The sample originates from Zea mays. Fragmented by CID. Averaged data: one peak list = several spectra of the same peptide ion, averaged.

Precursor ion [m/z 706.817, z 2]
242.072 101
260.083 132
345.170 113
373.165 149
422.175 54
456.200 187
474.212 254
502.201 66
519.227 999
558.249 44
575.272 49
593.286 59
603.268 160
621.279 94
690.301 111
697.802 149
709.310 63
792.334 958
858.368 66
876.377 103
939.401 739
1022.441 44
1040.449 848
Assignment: DSGLTFSWPC(+57.02)SR
Assignment confidence: 99%
Other contenders: none close
Modifications: carbamidomethylation on C10; Monoisotopic mass: 1411.6190 Da; Intensity explained: 96%; Cleavages seen: 6 of 11; Stretches of unproven order: D1-G3, S7-W8, C10-R12
Ions assigned: 519.227 (y4) | 792.334 (y6) | 1040.449 (y8) | 939.401 (y7) | 474.212 (b5) | 456.200 (b5-H2O) | 603.268 (b6-H2O) | 697.802 (prec-H2O++) | 373.165 (b4) | 260.083 (b3) | 345.170 (a4) | 690.301 (b7-H2O) | 876.377 (b8-H2O) | 242.072 (b3-H2O) | 621.279 (b6) | 502.201 (y4-NH3) | 593.286 (a6) | 422.175 (y3) | 1022.441 (y8-H2O)